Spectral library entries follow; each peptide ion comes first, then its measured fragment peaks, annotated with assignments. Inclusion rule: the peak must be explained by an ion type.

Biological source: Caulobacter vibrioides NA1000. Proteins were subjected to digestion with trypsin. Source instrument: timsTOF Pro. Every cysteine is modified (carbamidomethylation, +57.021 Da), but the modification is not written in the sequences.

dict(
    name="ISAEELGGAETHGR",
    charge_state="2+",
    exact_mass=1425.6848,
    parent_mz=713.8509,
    mzs=[288.119, 330.131, 369.200, 372.176, 373.209, 392.692, 401.204, 417.160, 449.230, 470.247, 502.249, 504.748, 512.227, 530.248, 569.273, 578.274, 599.285, 613.792, 615.336, 625.321, 643.335, 657.306, 670.330, 727.346, 757.369, 784.367, 897.452, 1026.495, 1155.530, 1295.602, 1426.693],
    intensities=[85, 66, 16, 57, 50, 15, 24, 107, 17, 105, 42, 34, 45, 144, 25, 72, 78, 36, 57, 30, 36, 74, 31, 176, 18, 611, 241, 216, 42, 55, 999],
    ion=["int SAE", "int AEE", "y3", "int EEL", "a4", "y8^2", "b4", "int SAEE", "y9^2", "y4", "a5", "y10-H2O^2", "b5-H2O", "b5", "y11-H2O^2", "y11^2", "y5", "y12^2", "a6", "b6-H2O", "b6", "y13^2", "y6", "y7", "b8", "y8", "y9", "y10", "y11", "y13-H2O", "parent"]
)
Posterior probability: 99%

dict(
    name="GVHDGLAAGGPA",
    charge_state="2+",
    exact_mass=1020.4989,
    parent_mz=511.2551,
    mzs=[244.126, 294.155, 409.182, 423.195, 438.209, 466.202, 551.290, 561.275, 579.287, 622.327, 632.315, 650.325, 693.366, 721.362, 778.383, 807.409, 835.406],
    intensities=[26, 111, 69, 37, 47, 106, 181, 67, 323, 142, 33, 443, 50, 463, 248, 124, 999],
    ion=["y3", "b3", "b4", "int HDGL", "a5", "b5", "a6", "b6-H2O", "b6", "a7", "b7-H2O", "b7", "a8", "b8", "b9", "a10", "b10"]
)
Posterior probability: 99%

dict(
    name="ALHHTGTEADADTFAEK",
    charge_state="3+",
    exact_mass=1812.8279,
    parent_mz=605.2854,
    mzs=[239.112, 258.140, 309.159, 322.186, 347.197, 450.719, 459.245, 459.723, 494.261, 560.293, 595.306, 610.268, 617.318, 700.346, 710.334, 718.360, 737.820, 763.369, 781.372, 819.413, 829.394, 847.403, 896.398, 918.440, 967.436, 1015.457, 1033.470, 1086.488, 1096.479, 1104.504, 1467.639, 1611.693, 1629.707, 1813.833],
    intensities=[49, 57, 40, 115, 229, 46, 136, 255, 88, 124, 101, 120, 62, 107, 617, 62, 44, 41, 402, 232, 340, 567, 404, 548, 269, 175, 772, 105, 61, 287, 37, 76, 140, 999],
    ion=["int HT", "y2-H2O", "b6^2", "b3", "y3", "b9-H2O^2", "b4", "b9^2", "y4", "b5", "y5", "b12^2", "b6", "b7-H2O", "y6", "b7", "y14-H2O^2", "y7-H2O", "y7", "a8", "b8-H2O", "b8", "y8", "b9", "y9", "b10-H2O", "b10", "b11-H2O", "y10", "b11", "b14", "y15-H2O", "y15", "parent"]
)
Posterior probability: 99%

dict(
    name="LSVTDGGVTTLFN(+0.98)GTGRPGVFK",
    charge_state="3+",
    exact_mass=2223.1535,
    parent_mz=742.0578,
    mzs=[282.181, 383.229, 459.760, 516.266, 547.321, 555.284, 590.806, 647.360, 748.391, 912.474, 953.979, 1012.525, 1026.537, 1033.540, 1047.536, 1651.882, 1708.908, 1924.970, 2111.063],
    intensities=[73, 147, 61, 66, 62, 75, 102, 63, 56, 125, 60, 200, 59, 317, 88, 204, 477, 999, 383],
    ion=["b3-H2O", "b4-H2O", "y9^2", "b5", "y5", "b6-H2O", "y11^2", "y12^2", "y14^2", "y18^2", "y19-H2O^2", "y20^2", "b11-H2O", "y10", "y21-NH3^2", "y16", "y17", "y19", "y21"]
)
Posterior probability: 98%

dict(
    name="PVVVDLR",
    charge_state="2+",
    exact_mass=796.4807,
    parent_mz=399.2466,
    mzs=[197.126, 271.175, 288.201, 296.197, 314.167, 386.201, 403.229, 485.280, 502.302, 601.368, 700.432],
    intensities=[48, 46, 765, 100, 63, 30, 105, 103, 316, 999, 598],
    ion=["b2", "y2-NH3", "y2", "b3", "int VVD", "y3-NH3", "y3", "y4-NH3", "y4", "y5", "y6"]
)
Posterior probability: 99%